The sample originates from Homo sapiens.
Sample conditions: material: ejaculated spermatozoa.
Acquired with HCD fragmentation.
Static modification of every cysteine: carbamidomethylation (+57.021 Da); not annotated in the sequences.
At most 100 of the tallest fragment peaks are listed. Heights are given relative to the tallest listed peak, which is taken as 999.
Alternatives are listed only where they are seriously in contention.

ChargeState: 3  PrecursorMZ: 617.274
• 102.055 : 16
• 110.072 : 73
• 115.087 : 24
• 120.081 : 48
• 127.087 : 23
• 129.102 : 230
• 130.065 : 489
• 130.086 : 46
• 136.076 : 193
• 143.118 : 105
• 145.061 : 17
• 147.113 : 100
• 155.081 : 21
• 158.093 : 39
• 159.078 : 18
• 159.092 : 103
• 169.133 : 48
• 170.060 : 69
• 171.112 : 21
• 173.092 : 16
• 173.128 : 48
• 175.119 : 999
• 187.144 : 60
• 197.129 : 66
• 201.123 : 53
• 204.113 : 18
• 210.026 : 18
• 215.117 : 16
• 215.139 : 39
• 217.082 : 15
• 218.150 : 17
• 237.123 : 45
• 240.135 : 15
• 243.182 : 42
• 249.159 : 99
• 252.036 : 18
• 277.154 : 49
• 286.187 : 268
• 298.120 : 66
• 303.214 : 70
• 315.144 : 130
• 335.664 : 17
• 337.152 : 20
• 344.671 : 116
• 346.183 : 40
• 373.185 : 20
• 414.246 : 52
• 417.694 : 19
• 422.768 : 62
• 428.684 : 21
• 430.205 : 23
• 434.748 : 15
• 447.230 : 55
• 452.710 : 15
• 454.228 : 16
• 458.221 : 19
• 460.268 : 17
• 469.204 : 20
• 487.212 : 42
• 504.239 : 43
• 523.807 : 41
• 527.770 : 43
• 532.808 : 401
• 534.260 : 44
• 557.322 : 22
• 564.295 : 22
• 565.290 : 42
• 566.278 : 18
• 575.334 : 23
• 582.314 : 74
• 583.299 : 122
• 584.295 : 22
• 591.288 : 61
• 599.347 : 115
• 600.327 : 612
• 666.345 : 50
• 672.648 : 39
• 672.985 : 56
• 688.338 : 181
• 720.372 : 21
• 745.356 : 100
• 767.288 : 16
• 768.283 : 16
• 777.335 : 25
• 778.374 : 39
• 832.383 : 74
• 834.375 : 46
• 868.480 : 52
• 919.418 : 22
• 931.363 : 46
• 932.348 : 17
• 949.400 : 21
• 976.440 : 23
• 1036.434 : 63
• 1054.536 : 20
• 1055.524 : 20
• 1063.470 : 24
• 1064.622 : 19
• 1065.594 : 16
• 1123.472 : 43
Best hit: PSSAGSWNSGSSGPGSTGNR
Certainty: confident
Mods: none
Intensity explained: 28%
Bonds covered: 12 of 19
Protein: Fibrinogen alpha chain (FGA, P02671)
Protein positions: 289-308
Stretches of unproven order: P1-S6, W7-N8, G18-N19
What each peak is:
175.12 → y1
346.18 → y3
447.23 → y4
534.26 → y5
591.29 → y6
688.34 → y7
344.67 → y7²⁺
745.36 → y8
373.19 → y8²⁺
832.38 → y9
919.42 → y10
976.44 → y11
1063.47 → y12
487.21 → b6
158.09 → y1-NH3
430.21 → y4-NH3
215.12 → y4-H2O²⁺
335.66 → y7-H2O²⁺
469.20 → b6-H2O
159.09 → imm(W)